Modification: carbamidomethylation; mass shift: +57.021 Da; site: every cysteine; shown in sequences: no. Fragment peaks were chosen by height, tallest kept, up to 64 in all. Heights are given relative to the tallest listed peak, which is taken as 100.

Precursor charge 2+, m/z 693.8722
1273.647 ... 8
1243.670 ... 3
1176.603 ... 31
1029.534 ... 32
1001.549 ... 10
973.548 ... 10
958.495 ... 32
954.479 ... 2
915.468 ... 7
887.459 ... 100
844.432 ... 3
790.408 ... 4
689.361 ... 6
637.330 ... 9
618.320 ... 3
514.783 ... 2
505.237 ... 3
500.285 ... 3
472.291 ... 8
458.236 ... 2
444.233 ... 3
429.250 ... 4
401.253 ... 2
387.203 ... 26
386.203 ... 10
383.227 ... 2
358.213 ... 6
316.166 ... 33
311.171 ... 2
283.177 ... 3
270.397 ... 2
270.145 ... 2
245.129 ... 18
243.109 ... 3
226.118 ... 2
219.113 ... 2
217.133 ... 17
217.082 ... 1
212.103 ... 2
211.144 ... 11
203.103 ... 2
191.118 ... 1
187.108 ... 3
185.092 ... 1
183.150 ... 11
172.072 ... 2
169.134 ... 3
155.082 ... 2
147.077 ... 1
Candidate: IPFAAPTALASRDG
Reliability: 99%
Modifications: none
Formula: C62H99N17O19
Theoretical neutral mass: 1385.7303 Da
Mass error: -0.3 ppm
Explained intensity: 82%
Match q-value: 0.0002
From protein: Ubiquitin-associated protein 2 (Ubap2, Q91VX2)
Protein positions: 856-869
Taxon: Mus musculus
Precursor neutral mass: 1385.730 Da
Fragment matches: 183.150 (a2+) | 191.118 (FA-CO internal) | 211.144 (b2+) | 217.133 (PF-CO internal) | 219.113 (FA internal) | 245.129 (PF internal) | 270.145 (APT internal) | 316.166 (PFA internal) | 358.213 (b3+) | 383.227 (PTAL internal) | 387.203 (PFAA internal) | 401.253 (a4+) | 429.250 (b4+) | 444.233 (y9++) | 472.291 (a5+) | 500.285 (b5+) | 505.237 (y5+) | 618.320 (y6+) | 637.330 (y13++) | 689.361 (y7+) | 790.408 (y8+) | 887.459 (y9+) | 958.495 (y10+) | 1029.534 (y11+) | 1176.603 (y12+) | 1273.647 (y13+)

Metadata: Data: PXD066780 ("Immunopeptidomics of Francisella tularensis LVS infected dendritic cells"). Protease digestion: not performed. The experiment used Q Exactive as its mass spectrometer.